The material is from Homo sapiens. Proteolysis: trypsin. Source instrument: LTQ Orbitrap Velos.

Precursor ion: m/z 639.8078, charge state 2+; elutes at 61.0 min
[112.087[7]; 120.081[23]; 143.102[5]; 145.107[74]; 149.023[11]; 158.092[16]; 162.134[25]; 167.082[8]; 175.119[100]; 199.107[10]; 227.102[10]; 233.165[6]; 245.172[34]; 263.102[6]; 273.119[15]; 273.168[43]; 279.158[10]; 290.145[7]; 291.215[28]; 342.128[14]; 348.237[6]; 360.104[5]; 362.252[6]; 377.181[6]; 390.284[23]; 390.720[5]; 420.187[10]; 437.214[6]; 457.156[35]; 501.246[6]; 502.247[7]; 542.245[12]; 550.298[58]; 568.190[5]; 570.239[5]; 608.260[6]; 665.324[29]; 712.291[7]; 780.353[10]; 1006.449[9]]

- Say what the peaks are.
  175.12 [y1 +R]; 290.15 [y2 +D]; 437.21 [y3 +F]; 550.30 [y4 +L]; 665.32 [y5 +D]; 780.35 [y6 +D]; 1006.45 [y8 +PE]; 273.17 [b1 +[+144.1021]-Q]; 158.09 [y1-NH3]; 273.12 [y2-NH3]; 420.19 [y3-NH3]; 712.29 [b5-NH3]; 245.17 [a1]; 199.11 [int(PE-CO)]; 227.10 [int(PE)]; 263.10 [int(FD)]; 342.13 [int(PED)]; 360.10 [int(EDD)]; 457.16 [int(PEDD)]; 570.24 [int(PEDDL)]; 112.09 [immonium R-NH3]; 120.08 [immonium F]

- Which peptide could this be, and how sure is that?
  [+144.1021]-QPEDDLFDR
Chance of being right: 0.99